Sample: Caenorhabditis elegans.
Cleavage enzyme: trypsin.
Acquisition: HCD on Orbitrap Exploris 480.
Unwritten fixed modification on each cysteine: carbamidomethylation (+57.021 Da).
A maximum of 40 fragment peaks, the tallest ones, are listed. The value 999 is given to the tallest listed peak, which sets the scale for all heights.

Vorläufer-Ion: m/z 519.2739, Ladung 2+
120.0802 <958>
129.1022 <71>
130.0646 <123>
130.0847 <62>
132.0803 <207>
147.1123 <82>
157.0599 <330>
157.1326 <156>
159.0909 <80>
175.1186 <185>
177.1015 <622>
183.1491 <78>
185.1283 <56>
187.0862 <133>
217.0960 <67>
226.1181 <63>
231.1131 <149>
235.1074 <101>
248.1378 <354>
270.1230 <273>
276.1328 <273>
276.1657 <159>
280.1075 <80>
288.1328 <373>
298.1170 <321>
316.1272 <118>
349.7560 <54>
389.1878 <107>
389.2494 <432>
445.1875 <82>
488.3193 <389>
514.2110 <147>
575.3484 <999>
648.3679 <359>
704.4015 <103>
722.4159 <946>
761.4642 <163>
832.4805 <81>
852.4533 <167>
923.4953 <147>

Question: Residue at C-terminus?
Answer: The residue is arginine (R).

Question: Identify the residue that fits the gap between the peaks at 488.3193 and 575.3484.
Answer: With a residue mass of 87.0320, serine (S) matches the gap of 87.0291.

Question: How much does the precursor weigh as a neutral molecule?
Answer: 1036.533 Da, the result of (m/z minus 1.00728) times 2.

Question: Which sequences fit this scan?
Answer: EWFSVITR
Estimated confidence: confident
Runners-up: none

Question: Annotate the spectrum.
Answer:
ion	m/z
immonium F	120.0802
immonium W	159.0909
y1	175.1186
FS-H2O internal	217.0960
FS internal	235.1074
y2	276.1657
a2	288.1328
b2-H2O	298.1170
b2	316.1272
y3	389.2494
b3-H2O	445.1875
y4	488.3193
y5	575.3484
y6-H2O	704.4015
y6	722.4159

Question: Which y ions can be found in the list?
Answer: y1, y2, y3, y4, y5 and y6.

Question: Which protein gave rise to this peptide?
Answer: HECT-type E3 ubiquitin transferase (eel-1, U4PBY0), residues 3875 to 3882.

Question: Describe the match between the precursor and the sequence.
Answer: Calculated m/z 519.2744 implies an error of -0.9 ppm.